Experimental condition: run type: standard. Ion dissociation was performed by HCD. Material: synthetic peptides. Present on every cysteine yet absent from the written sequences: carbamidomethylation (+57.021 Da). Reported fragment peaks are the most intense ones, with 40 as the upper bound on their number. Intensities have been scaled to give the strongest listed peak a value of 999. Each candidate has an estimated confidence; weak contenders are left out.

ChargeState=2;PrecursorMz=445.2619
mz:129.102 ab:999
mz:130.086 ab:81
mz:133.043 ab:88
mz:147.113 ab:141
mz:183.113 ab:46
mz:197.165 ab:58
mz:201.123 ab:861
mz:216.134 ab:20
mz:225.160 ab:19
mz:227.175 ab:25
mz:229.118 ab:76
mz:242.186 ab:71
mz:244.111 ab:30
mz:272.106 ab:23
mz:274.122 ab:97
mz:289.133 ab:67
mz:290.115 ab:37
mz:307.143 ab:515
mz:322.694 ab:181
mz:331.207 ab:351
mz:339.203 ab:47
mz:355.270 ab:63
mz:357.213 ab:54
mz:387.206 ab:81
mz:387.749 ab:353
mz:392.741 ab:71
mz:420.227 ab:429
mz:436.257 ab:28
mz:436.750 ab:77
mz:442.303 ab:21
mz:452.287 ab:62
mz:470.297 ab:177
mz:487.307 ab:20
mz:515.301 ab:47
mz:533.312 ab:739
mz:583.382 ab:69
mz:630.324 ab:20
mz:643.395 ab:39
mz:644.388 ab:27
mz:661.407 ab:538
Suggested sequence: DLKILCK
Reliability: high
Formula: C39H72N10O11S
Theoretical neutral mass: 888.5103 Da
Precursor error: -1.2 ppm
Annotated peaks: 129.102: y1-H2O, 130.086: y1-NH3, 133.043: imm(C(cam)), 147.113: y1, 201.123: a2, 227.175: internal IL, 229.118: b2, 242.186: internal LK, 274.122: internal LC, 289.133: y2-H2O, 290.115: y2-NH3, 307.143: y2, 322.694: y5-NH3^2, 331.207: y5^2, 339.203: b3-H2O, 355.270: internal LKI, 357.213: b3, 387.206: internal ILC, 387.749: y6^2, 420.227: y3, 436.257: precursor-H2O^2, 436.750: precursor-NH3^2, 442.303: a4, 452.287: b4-H2O, 470.297: b4, 515.301: y4-H2O, 533.312: y4, 583.382: b5, 661.407: y5